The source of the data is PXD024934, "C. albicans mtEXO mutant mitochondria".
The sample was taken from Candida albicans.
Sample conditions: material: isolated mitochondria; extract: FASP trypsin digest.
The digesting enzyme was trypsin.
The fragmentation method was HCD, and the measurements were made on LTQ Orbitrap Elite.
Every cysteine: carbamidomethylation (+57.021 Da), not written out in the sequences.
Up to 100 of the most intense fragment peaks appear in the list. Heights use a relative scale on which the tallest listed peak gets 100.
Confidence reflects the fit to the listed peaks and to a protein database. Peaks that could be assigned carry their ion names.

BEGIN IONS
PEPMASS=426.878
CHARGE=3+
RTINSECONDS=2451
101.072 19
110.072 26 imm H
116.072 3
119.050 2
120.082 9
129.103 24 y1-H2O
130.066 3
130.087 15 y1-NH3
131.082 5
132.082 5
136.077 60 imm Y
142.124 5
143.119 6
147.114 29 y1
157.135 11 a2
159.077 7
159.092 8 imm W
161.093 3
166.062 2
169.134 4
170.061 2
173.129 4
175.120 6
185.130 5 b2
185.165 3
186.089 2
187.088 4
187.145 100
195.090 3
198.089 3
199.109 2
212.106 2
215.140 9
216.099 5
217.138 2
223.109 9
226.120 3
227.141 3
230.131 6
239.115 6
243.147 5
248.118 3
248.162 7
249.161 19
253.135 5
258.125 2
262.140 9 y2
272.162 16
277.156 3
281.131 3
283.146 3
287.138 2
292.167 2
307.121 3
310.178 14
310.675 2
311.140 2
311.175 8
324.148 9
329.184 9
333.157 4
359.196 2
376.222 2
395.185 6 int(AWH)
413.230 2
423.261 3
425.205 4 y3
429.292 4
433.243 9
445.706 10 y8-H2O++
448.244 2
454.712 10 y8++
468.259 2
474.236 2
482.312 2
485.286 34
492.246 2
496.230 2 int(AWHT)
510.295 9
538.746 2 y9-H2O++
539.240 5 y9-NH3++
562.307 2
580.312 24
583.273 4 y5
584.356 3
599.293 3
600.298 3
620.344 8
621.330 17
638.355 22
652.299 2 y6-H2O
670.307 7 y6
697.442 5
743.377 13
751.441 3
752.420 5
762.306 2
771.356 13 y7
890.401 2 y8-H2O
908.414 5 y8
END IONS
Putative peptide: LAWHTSGTYDK (confidence 99%)
PTMs: none
Intensity explained: 32%
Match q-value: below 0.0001
From protein: Cytochrome c peroxidase, mitochondrial (CCP1, Q5AEN1)
Organism: Candida albicans
Apparently also in the isolation window: TIQSLYK (2+, m/z 426.75): 215.140 b2, 310.178 y2, 423.261 y3, 510.295 y4, 638.355 y5, 751.441 y6